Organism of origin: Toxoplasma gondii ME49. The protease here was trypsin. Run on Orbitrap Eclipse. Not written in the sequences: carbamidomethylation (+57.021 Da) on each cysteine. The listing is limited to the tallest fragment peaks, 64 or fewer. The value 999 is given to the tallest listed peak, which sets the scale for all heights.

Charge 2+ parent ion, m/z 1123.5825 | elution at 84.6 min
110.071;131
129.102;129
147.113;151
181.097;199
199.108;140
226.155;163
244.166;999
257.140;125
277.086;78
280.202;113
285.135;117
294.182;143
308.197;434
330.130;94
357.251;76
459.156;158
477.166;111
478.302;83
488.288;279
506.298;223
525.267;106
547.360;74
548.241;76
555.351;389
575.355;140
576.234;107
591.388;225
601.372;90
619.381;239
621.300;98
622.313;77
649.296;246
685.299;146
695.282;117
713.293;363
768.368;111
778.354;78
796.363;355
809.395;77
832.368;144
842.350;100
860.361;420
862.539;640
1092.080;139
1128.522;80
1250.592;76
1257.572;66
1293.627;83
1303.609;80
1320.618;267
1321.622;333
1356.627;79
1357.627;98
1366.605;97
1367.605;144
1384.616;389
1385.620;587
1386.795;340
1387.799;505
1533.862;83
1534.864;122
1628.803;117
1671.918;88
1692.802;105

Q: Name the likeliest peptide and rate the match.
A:
1. EAEM(+15.99)VHFPAVEGAPPLPTIPK (confidence 99%)

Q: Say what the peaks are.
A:
  110.071 immonium H
  129.102 y1-18
  147.113 y1
  226.155 y2-18
  244.166 y2
  308.197 internal PPL
  330.130 b3
  357.251 y3
  459.156 b4-18
  477.166 b4
  506.298 internal PPLPT
  525.267 internal PAVEGA
  548.241 a5
  555.351 y5
  576.234 b5
  619.381 internal PPLPTI
  649.296 b6-64
  685.299 a6
  695.282 b6-18
  713.293 b6
  796.363 b7-64
  832.368 a7
  842.350 b7-18
  860.361 b7
  862.539 y8
  1320.618 b13-64
  1321.622 b13-64 M+1
  1356.627 a13
  1357.627 a13 M+1
  1366.605 b13-18
  1367.605 b13-18 M+1
  1384.616 b13
  1385.620 b13 M+1
  1386.795 y14
  1387.799 y14 M+1
  1533.862 y15
  1534.864 y15 M+1